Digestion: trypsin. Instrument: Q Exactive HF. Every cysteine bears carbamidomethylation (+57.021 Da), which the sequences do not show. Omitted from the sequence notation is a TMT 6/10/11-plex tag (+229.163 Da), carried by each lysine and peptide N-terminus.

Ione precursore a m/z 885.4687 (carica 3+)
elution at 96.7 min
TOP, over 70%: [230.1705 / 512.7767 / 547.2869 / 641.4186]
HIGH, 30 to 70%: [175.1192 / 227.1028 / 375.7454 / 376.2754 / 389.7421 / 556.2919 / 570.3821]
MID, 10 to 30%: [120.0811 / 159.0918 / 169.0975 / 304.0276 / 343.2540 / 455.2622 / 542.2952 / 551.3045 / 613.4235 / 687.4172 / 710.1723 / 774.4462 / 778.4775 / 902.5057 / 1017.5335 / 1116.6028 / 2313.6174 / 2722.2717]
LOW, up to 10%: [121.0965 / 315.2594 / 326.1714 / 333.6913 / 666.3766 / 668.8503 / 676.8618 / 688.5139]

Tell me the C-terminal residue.
Residue: arginine (R).

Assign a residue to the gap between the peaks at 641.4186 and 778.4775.
That is a gap of 137.0589, so it matches histidine (H) (residue mass 137.0589).

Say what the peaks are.
W immonium 159.0918, y_1 175.1192, whole tag 230.1705, a_1 315.2594, b_1 343.2540, b_5²⁺ 389.7421, b_6²⁺ 455.2622, b_7²⁺ 512.7767, b_8-H2O²⁺ 547.2869, b_8²⁺ 556.2919, b_3 570.3821, a_4 613.4235, b_4 641.4186, b_10²⁺ 676.8618, y_6 687.4172, y_7 774.4462, b_5 778.4775, y_8 902.5057, y_9 1017.5335, y_10 1116.6028

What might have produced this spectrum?
ILNAHMDSLQWVDQSSALLQR, very high